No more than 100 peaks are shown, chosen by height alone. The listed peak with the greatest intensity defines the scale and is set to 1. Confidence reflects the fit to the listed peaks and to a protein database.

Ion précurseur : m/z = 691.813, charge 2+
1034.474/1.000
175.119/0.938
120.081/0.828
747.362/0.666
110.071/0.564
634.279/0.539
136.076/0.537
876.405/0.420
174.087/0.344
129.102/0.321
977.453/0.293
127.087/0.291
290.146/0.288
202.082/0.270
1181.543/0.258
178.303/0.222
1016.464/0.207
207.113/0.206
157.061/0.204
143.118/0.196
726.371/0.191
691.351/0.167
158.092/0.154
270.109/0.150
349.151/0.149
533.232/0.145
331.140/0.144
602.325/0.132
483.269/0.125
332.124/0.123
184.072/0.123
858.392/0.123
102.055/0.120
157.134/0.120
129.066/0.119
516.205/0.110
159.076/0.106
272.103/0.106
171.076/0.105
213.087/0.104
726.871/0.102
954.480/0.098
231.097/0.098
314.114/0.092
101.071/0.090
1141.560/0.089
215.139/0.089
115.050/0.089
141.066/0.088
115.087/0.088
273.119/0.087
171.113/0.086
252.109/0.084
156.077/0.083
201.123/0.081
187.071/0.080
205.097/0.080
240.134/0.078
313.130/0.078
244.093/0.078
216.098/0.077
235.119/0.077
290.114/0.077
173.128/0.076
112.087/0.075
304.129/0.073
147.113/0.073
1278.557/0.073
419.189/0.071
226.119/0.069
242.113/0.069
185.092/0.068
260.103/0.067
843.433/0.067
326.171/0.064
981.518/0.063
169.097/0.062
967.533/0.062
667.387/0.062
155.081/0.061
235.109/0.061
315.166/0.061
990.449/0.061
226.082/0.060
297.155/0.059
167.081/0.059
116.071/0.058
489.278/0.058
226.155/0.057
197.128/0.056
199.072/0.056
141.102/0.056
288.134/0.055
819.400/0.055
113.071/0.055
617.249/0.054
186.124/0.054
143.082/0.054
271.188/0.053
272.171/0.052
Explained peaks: 175.119 y1 +R, 290.146 y2 +D, 419.189 y3 +E, 533.232 y4 +N, 634.279 y5 +T, 747.362 y6 +L, 876.405 y7 +E, 977.453 y8 +T, 1034.474 y9 +G, 1181.543 y10 +F, 202.082 b2 +NS, 349.151 b3 +F, 158.092 y1-NH3, 273.119 y2-NH3, 516.205 y4-NH3, 617.249 y5-NH3, 858.392 y7-H2O, 1016.464 y9-H2O, 184.072 b2-H2O, 331.140 b3-H2O, 332.124 b3-NH3, 174.087 a2, 141.066 GT-H2O internal, 159.076 GT internal, 197.128 LT-H2O internal, 205.097 FG internal, 207.113 SF-CO internal, 213.087 TE-H2O internal, 215.139 LT internal, 216.098 TN internal, 226.082 NE-H2O internal, 231.097 TE internal, 235.109 SF internal, 244.093 NE internal, 102.055 imm E, 112.087 imm R-NH3, 120.081 imm F
Proposed sequence: NSFGTELTNEDR
Conf.: very strong, 99%
Explained intensity: 56%
Bond coverage: 10 of 11
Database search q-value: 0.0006
Termini: one end was not made by the enzyme

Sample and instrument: The sample derives from Scylla paramamosain. The proteins were cleaved with trypsin. For these measurements the instrument was Orbitrap Fusion Lumos and fragmentation was done by HCD.